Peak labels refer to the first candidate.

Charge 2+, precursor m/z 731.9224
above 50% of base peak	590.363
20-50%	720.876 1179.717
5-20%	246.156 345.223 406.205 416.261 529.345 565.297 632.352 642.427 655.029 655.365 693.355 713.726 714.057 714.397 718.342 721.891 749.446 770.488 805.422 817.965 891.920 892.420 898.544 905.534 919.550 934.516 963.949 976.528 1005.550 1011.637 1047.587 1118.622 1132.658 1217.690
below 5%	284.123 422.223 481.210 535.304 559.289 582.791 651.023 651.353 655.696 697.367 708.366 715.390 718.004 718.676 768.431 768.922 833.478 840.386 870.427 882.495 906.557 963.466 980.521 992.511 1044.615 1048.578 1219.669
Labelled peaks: 246.156 [y2 +AR]; 345.223 [y3 +V]; 416.261 [y4 +A]; 529.345 [y5 +L]; 642.427 [y6 +L]; 770.488 [y7 +Q]; 898.544 [y8 +Q]; 1011.637 [y9 +L]; 1179.717 [y11 +PA]; 590.363 [y11^2]; 284.123 [b3 +GPE]; 565.297 [b6 +PAL]; 693.355 [b7 +Q]; 1047.587 [b10 +QLL]; 1118.622 [b11 +A]; 1217.690 [b12 +V]
Best match: GPEPALQQLLAVAR
Match probability: 99%
Chemical formula: C65H111N19O19 | Theoretical neutral mass: 1461.8304 Da | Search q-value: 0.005 | Neutral mass: 1461.830 Da

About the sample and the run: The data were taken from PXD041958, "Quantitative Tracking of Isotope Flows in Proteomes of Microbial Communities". Experimental condition: organism: acid mine drainage microbial community; material: biofilm; time: time point 0; setting: laboratory bioreactor, 40 °C, aerobic. The enzyme used for digestion was trypsin. Fragmentation by CID; spectra measured on LTQ Orbitrap Velos.